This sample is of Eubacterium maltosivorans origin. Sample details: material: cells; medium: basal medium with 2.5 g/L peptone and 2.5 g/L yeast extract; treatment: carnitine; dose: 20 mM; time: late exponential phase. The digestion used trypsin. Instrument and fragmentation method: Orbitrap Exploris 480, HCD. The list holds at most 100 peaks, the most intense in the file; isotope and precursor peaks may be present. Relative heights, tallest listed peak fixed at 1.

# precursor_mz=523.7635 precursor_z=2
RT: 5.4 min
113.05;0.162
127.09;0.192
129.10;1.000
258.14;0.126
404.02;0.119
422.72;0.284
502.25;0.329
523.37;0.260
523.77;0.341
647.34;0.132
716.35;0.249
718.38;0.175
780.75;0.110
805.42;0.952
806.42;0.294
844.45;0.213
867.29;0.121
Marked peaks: 502.25 [y4], 716.35 [y6 +DV], 844.45 [y7 +K], 422.72 [y7++], 129.10 [y1-H2O], 258.14 [y2-H2O]
Call: AMKDVPEEK - probable, 90%
Chemical formula: C44H75N11O16S | Calculated mass: 1045.5114 Da | Intensity explained: 44% | Bonds covered: 3 of 8 | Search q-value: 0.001 | Organism: Eubacterium maltosivorans